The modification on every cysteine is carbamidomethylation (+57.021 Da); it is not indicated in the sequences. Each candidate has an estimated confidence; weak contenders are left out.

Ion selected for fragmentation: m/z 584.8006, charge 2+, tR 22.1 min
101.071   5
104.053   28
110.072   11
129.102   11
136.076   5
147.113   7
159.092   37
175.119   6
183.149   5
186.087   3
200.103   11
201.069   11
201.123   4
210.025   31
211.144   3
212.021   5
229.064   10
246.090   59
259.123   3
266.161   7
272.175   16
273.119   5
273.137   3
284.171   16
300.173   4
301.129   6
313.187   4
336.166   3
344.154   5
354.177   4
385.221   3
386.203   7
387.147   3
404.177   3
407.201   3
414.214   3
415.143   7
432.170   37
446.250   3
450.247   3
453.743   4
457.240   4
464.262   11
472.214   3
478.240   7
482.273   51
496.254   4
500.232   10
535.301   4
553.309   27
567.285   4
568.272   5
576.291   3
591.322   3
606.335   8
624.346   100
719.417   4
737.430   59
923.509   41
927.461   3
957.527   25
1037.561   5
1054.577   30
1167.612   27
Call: MNWIAAPTHK
Probability correct: 0.99
Runners-up: none
Elemental formula: C53H81N15O13S | Matched intensity: 70% | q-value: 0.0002 | Organism: Acanthamoeba castellanii | Order not shown by the fragments: none
Fragment ions: 104.053 immonium M, 110.072 immonium H, 129.102 y1-H2O, 147.113 y1, 159.092 immonium W, 229.064 b2-NH3, 246.090 b2, 266.161 y2-H2O, 272.175 internal WI-CO, 273.137 internal NW-CO, 284.171 y2, 300.173 internal WI, 301.129 internal NW, 336.166 internal PTH, 385.221 y3, 404.177 a3, 407.201 internal APTH, 414.214 internal NWI, 415.143 b3-NH3, 432.170 b3, 453.743 y8-NH3^2, 464.262 y4-H2O, 482.273 y4, 535.301 y5-H2O, 553.309 y5, 576.291 precursor-NH3^2, 606.335 y6-H2O, 624.346 y6, 719.417 y7-H2O, 737.430 y7, 923.509 y8, 1037.561 y9

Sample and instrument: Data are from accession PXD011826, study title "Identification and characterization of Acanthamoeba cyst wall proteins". In terms of species, the sample is from Acanthamoeba castellanii str. Neff. Proteins were cut into peptides with trypsin.